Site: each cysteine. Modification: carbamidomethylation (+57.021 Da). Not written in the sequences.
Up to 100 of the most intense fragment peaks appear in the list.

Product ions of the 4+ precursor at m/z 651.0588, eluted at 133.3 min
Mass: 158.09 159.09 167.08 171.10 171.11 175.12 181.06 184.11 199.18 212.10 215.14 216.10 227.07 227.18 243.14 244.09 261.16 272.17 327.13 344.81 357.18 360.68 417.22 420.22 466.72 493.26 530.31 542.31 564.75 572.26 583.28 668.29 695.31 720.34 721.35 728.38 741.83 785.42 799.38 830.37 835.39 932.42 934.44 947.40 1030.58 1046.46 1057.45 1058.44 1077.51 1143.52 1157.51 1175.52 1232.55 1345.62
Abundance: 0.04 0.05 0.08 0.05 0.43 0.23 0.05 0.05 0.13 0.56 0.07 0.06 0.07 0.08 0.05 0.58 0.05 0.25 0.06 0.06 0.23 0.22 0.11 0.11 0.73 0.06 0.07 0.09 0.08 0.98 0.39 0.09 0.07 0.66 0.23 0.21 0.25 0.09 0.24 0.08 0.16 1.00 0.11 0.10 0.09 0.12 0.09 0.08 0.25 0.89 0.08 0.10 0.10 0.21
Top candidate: LGLTNSHFMDATGLPNPDHYSSAR - fairly high
Chemical formula: C112H169N33O37S | Theoretical neutral mass: 2600.2078 Da | Error: -0.6 ppm | Explained intensity: 62% | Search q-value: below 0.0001 | Source protein: serine-type D-Ala-D-Ala carboxypeptidase (dacC, G3XD74) | Location: 154-177 | Measured neutral mass: 2600.206 Da | Residues whose order the peaks leave open: L1-G2, L3-G13, P17-D18, S21-A23
Annotation: y(1)-NH3 (158.09) | b(2) (171.11) | y(1) (175.12) | internal-PN-CO (184.11) | internal-PN (212.10) | internal-LT (215.14) | internal-TN (216.10) | internal-NPD (327.13) | y(6) 2+ (360.68) | y(4) (420.22) | y(8) 2+ (466.72) | y(10) 2+ (572.26) | y(5) (583.28) | y(6) (720.34) | b(14)-NH3 2+ (721.35) | y(8) (932.42) | y(9) (1046.46) | y(10) (1143.52) | b(13) (1345.62)

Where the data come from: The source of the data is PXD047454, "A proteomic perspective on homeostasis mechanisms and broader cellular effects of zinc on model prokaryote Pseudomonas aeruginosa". Sample species: Pseudomonas aeruginosa PAO1. Sample conditions: material: cells; medium: M9 minimal medium; time: 16 h (mid-log phase). The sample was digested using trypsin. The peptides were measured on Q Exactive.